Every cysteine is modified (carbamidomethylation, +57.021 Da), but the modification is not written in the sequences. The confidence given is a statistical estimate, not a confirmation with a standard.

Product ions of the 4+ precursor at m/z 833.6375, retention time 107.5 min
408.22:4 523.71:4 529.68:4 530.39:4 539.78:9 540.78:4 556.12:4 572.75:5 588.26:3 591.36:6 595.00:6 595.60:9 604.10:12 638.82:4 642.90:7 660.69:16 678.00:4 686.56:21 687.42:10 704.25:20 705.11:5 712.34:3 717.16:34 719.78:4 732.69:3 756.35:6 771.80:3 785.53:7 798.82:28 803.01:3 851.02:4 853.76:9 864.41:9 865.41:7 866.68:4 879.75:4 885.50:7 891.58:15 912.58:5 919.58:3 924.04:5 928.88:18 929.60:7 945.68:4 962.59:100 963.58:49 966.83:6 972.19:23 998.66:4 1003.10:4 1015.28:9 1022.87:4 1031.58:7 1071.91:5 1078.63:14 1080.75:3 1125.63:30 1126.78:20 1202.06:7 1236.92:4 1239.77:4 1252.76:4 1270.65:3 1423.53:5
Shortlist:
1) ECEEIIRNGGETSEMYLIQ[+0.9840]PEDSSKPYR: very weak, 35%
Identified fragments:
  1078.63 y9
  539.78 y9^2
  660.69 y11^2 +IQ[+0.9840]
  717.16 y12^2 +L
  798.82 y13^2 +Y
  864.41 y14^2 +M
  853.76 y22^3
  803.01 b14^2
  756.35 b6-H2O
  928.88 y15^2 or y24^3
  972.19 y25^3 or y16^2

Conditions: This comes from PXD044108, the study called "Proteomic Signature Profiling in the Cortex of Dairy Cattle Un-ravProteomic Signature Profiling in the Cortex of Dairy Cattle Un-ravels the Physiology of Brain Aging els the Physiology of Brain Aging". Species of origin: Bos taurus. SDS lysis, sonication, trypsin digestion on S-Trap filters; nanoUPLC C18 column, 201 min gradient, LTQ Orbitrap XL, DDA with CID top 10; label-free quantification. The sample: material: brain cortex; health: healthy; treatment: aged (16-24 years). Digestion enzyme: trypsin. Note that fragmentation was by CID. Fragment masses are of low resolution, good to about 0.5 m/z.